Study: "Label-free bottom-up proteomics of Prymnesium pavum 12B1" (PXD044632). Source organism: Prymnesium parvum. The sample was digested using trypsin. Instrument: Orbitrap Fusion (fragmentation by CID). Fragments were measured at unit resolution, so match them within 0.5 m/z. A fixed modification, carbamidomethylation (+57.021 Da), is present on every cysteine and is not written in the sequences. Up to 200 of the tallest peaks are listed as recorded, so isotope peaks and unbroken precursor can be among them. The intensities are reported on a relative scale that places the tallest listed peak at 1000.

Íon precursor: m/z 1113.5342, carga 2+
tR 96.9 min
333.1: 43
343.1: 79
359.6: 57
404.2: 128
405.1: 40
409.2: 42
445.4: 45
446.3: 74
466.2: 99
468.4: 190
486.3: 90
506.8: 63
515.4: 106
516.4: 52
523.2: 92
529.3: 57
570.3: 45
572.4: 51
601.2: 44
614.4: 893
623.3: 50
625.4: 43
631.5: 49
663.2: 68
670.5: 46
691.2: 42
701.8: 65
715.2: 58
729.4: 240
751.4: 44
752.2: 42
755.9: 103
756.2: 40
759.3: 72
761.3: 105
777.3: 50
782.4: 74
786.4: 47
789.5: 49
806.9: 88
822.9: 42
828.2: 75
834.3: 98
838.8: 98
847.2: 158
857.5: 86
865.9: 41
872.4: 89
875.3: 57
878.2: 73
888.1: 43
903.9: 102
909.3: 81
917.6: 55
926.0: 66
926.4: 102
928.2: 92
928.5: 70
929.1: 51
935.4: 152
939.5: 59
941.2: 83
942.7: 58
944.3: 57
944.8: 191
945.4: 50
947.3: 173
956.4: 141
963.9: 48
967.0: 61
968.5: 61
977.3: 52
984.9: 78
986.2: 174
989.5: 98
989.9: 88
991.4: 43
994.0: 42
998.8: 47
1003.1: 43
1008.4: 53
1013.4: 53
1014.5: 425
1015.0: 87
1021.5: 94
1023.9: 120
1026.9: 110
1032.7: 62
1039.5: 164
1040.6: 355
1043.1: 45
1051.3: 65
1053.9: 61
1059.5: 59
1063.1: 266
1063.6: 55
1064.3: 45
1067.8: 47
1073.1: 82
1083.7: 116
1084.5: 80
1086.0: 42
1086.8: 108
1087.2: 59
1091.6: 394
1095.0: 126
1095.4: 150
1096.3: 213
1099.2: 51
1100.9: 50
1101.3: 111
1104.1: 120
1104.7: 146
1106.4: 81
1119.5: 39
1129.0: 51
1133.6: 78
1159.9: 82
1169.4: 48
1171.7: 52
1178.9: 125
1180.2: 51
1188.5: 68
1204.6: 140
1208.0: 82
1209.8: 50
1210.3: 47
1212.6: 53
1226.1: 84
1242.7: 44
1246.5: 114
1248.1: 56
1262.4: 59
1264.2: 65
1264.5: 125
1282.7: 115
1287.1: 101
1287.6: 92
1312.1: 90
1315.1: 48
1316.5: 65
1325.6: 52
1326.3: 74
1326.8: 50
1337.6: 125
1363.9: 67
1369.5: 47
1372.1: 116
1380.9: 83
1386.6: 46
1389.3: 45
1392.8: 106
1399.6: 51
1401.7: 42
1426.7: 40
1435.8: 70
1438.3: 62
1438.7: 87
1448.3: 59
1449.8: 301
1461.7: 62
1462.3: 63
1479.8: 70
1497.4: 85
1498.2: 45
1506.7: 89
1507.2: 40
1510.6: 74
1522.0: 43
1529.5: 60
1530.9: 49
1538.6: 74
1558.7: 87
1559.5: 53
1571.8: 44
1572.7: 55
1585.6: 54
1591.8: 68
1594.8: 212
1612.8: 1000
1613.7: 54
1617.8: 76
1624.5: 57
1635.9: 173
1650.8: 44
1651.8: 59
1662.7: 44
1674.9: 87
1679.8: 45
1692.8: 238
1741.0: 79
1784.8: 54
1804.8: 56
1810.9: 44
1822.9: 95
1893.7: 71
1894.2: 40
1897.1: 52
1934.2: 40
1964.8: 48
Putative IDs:
#1 TPGDYGWGTSFLSKDPIAADK: high
Modifications: none; Molecular formula: C101H148N24O33; Share of listed intensity explained: 34%; Cleavages seen: 15 of 20; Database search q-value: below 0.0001; Species: Prymnesium parvum; Precursor neutral mass: 2225.054 Da
Fragment matches: 1612.8 (b15), 614.4 (y6), 1014.5 (y19(2+)), 1040.6 (b20(2+) or y10-17), 1449.8 (y14), 1063.1 (y20(2+)), 729.4 (y7), 1692.8 (y16 or b16-17), 1594.8 (b15-18), 986.2 (y18(2+)), 1635.9 (y15), 847.2 (y16(2+)), 935.4 (b9), 1104.7 (precursor-18(2+)), 1204.6 (y11), 404.2 (y4), 1264.5 (b12-18), 1282.7 (b12), 1392.8 (y13), 834.3 (b8), 1822.9 (b17), 806.9 (b15(2+)), 1674.9 (y16-18), 857.5 (y8), 343.1 (a4), 759.3 (b7-18), 1479.8 (b14-18), 1804.8 (b17-18), 1613.7 (b15 M+1), 777.3 (b7), 1169.4 (b11), 405.1 (y4 M+1)